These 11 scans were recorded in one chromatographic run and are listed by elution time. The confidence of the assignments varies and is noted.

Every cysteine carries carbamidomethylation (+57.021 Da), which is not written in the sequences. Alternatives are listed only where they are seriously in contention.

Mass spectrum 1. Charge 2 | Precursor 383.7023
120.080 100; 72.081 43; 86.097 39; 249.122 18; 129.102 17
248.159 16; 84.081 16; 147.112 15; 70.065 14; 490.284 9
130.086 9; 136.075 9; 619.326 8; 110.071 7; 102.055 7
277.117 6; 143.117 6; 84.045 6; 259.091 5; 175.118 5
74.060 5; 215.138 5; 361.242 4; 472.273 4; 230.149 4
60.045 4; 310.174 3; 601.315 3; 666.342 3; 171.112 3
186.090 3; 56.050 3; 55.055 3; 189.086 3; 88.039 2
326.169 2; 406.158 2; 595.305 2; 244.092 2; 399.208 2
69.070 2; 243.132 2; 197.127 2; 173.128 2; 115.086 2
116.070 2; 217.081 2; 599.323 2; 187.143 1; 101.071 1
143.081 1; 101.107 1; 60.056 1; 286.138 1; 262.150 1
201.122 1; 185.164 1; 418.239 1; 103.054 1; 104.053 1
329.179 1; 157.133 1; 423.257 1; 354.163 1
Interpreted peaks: nothing assigned
Suggested sequence: not identified

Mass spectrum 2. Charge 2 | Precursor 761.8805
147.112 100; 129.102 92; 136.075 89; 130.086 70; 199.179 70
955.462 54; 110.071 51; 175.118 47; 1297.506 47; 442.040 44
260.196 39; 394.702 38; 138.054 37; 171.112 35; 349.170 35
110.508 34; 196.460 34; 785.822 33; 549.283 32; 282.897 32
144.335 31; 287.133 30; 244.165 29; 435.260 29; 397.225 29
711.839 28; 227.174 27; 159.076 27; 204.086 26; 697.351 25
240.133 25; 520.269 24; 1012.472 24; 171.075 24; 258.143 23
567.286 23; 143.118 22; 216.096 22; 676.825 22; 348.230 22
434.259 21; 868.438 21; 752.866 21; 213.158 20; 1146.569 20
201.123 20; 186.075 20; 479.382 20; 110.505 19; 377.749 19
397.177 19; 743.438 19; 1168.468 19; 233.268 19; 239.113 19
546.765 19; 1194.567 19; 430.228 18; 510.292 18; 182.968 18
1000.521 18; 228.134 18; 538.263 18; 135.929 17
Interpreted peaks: nothing assigned
Suggested sequence: not identified

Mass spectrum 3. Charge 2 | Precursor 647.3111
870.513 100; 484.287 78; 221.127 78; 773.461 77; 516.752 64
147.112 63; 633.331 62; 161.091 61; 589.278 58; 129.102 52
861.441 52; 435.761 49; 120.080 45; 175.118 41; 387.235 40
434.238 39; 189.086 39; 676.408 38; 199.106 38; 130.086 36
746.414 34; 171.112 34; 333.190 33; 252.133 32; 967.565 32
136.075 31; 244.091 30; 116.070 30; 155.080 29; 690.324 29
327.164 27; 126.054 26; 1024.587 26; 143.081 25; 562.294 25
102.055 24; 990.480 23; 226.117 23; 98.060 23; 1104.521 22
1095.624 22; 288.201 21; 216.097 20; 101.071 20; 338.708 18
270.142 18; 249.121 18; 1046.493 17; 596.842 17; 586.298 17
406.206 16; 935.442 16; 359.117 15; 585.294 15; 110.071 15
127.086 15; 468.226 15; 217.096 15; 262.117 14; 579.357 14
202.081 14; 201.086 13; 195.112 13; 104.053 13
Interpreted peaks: y1 147.11, y2 333.19, y3 434.24, y4 562.29, y5 633.33, y6 746.41, y7 861.44, y8 990.48, y9 1104.52, b2 189.09, y1-H2O 129.10, y1-NH3 130.09, a2 161.09, int(NED) 359.12, Imm-Q 101.07, Imm-E 102.06
Suggested sequence: TSNEDLAQTWK isolated at M+1 (0.90)

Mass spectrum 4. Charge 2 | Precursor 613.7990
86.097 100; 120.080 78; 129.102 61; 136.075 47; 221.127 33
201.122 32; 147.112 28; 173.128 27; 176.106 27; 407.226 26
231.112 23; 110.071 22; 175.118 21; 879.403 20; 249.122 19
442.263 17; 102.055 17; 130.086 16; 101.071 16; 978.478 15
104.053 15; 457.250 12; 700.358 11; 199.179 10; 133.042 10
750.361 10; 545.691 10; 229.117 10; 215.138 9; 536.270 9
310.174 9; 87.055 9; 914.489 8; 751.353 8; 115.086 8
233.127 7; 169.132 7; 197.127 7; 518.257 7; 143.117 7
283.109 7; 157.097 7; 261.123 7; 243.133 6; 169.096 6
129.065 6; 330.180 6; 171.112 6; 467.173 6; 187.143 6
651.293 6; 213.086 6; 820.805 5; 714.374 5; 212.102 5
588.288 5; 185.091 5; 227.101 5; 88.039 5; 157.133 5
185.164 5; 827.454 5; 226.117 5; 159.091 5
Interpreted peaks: nothing assigned
Suggested sequence: not identified

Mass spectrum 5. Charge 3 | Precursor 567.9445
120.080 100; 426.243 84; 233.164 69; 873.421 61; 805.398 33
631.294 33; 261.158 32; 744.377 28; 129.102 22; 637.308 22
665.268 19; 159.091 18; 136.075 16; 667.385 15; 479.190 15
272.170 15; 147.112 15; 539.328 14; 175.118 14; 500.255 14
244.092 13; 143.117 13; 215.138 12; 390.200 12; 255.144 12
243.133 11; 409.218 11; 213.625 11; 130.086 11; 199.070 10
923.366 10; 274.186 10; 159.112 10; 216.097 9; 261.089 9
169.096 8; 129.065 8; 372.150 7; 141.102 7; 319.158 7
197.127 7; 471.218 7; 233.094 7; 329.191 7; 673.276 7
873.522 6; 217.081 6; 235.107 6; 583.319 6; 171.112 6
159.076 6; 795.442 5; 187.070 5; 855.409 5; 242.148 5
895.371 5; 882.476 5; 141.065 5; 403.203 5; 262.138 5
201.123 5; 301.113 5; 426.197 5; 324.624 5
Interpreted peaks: y1 175.12, y2 272.17, y3 329.19, y4 426.24, y4++ 213.63, y5 539.33, y6 667.39, y7 795.44, y8 882.48, b2 129.07, b3 244.09, b4 372.15, b5 471.22, b7 673.28, y2-NH3 255.14, y4-NH3 409.22, a3 216.10, int(GDQ) 301.11, Imm-F 120.08
Suggested sequence: AGDQVSDFSQQLPGPR (0.99)

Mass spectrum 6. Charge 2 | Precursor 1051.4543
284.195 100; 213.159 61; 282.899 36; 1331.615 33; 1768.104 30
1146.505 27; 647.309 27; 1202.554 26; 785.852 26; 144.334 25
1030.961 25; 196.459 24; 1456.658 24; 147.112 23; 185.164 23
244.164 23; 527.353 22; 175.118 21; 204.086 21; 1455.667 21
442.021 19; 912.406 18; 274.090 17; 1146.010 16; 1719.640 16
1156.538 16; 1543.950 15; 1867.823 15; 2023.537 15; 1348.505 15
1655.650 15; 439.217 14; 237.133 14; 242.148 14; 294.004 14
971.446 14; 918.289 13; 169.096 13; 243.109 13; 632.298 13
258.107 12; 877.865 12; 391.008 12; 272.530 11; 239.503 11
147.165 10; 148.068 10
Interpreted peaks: y1 147.11, y3 439.22, y10 1348.51, y13 1719.64, b2 213.16, b3 284.20, y13-CH4SO 1655.65, a2 185.16
Suggested sequence: VLAVNQENEQM[Oxidation]M[Oxidation]EDYEK (0.90)

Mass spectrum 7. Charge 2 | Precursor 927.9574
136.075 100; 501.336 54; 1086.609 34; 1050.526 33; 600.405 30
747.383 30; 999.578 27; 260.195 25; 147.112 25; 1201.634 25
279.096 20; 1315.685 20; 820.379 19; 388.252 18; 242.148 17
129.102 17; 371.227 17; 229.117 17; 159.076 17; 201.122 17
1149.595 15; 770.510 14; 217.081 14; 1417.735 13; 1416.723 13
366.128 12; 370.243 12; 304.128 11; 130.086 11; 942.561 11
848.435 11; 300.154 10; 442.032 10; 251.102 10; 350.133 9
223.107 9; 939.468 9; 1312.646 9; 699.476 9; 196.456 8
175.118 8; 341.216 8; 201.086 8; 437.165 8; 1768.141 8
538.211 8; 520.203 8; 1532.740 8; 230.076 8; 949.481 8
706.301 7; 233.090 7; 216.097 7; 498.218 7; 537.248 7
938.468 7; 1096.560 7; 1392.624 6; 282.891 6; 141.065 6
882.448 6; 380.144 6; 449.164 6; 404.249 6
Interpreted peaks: y1 147.11, y5 537.25, y7 747.38, y8 848.44, y9 949.48, y10 1050.53, y11 1149.60, y12 1312.65, b2 229.12, b3 300.15, b6 706.30, y1-H2O 129.10, y1-NH3 130.09, a2 201.12, Imm-Y 136.08
Suggested sequence: DLAENYVTTTPIDSSTK (0.90)

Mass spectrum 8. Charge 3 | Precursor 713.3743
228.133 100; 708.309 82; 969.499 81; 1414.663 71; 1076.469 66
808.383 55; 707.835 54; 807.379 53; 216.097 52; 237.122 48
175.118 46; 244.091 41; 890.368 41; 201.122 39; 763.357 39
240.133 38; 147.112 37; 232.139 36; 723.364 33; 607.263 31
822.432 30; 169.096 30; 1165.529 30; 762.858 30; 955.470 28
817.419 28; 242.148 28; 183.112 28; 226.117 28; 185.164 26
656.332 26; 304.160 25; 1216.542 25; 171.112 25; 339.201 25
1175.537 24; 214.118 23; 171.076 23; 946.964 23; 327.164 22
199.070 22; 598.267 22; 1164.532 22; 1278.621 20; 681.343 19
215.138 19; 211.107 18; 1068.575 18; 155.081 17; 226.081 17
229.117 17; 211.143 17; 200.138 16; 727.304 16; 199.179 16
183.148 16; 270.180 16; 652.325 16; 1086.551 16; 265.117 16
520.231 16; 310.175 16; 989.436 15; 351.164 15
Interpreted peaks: y1 175.12, y2 232.14, y5 598.27, y6 727.30, y7 890.37, y8 989.44, y9 1076.47, y10 1175.54, y13 1414.66, y13++ 707.84, b2 228.13, y14-H2O++ 762.86, y14-NH3++ 763.36, b2-NH3 211.11, b3-NH3 310.18, a2 200.14, int(PAA) 240.13, int(AAV) 242.15, int(GVL) 270.18, int(LQP) 339.20
Suggested sequence: LNVGVLQPAAVSVYEHNDGR (0.99)

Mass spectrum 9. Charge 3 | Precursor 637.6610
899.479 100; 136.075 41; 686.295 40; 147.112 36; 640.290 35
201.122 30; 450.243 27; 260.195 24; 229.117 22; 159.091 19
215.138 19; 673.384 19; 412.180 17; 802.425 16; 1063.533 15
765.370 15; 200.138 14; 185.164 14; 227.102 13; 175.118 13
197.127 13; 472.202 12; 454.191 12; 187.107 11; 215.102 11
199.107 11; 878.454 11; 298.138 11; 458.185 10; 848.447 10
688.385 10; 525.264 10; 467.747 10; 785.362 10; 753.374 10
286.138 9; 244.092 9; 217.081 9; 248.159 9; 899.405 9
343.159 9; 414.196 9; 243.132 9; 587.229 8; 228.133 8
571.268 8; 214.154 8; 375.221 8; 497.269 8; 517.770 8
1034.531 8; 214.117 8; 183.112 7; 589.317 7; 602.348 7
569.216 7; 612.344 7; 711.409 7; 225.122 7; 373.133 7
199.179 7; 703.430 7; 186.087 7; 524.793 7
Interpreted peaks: y1 147.11, y2 260.20, y3 375.22, y5 602.35, y6 673.38, y7 802.43, y8 899.48, y8++ 450.24, b2 229.12, b3 286.14, b5 472.20, b6 571.27, b7 686.30, b8 785.36, b9 899.41, b5-H2O 454.19, a2 201.12, int(AN) 186.09, int(DV-CO) 187.11, int(PE-CO) 199.11, int(NL-CO) 200.14, int(VN) 214.12, int(DV) 215.10, int(PE) 227.10, int(NL) 228.13, int(GAD) 244.09, int(PEA) 298.14, int(NID) 343.16, int(EGAD) 373.13, int(PEAN) 412.18, int(ANID) 414.20, int(PEANI) 525.26, int(PEANID) 640.29
Suggested sequence: VEGADVDVNLPEANIDIK (0.99)

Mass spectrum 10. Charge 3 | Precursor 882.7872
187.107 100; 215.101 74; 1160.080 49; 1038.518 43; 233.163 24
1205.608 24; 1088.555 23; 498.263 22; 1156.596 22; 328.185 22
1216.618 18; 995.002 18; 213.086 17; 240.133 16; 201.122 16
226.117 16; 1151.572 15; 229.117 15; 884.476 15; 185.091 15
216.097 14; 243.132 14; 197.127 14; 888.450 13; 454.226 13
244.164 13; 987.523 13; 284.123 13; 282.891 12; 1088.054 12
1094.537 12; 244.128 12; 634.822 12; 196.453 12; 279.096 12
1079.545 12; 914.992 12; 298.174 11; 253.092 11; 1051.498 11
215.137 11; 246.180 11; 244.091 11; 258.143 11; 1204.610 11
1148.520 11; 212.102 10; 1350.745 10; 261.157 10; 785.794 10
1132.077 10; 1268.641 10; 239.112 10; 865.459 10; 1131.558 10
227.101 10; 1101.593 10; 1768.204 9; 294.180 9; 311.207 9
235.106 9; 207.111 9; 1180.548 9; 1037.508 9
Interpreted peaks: y2 246.18, y4 498.26, y7 888.45, y8 987.52, y11 1350.75, y14++ 865.46, y15++ 914.99, y16++ 995.00, y17++ 1038.52, y18++ 1088.05, y19++ 1131.56, y20++ 1160.08, y21++ 1216.62, b2 215.10, b3 328.19, y18-NH3++ 1079.55, y20-NH3++ 1151.57, b5-H2O 454.23, a2 187.11, int(GSV-H2O) 226.12, int(LGS-H2O) 240.13, int(GSV) 244.13, int(HD) 253.09, int(LGS) 258.14, y18++ isotope 1088.56
Suggested sequence: DVLGSVSCVNQHHLLVNYLHDVK (0.99)

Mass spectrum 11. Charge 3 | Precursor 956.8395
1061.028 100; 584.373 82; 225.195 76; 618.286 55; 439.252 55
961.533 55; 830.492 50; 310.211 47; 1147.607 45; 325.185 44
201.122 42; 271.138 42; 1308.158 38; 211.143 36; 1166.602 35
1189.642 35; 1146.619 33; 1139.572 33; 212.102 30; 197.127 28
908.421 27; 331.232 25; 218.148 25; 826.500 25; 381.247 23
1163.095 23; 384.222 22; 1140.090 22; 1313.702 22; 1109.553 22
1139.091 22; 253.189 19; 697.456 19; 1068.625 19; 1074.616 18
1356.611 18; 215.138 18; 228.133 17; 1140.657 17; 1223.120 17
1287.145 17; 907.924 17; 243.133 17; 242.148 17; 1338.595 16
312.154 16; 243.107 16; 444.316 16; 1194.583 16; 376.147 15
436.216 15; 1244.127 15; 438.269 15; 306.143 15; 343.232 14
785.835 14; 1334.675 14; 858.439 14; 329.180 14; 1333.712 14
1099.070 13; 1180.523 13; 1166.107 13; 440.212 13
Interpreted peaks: y2 218.15, y3 331.23, y4 444.32, y8 830.49, y9 961.53, y10 1074.62, y11 1189.64, b3 306.14, b12 1356.61, y2-NH3 201.12, b12-H2O 1338.60
Suggested sequence: AAYSFYNVHTTTPLLDLMSDALILAK (0.90)

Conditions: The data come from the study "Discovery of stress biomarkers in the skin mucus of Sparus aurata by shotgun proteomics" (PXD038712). The sample derives from Sparus aurata. The enzyme used for digestion was trypsin. Acquisition was done on Q Exactive.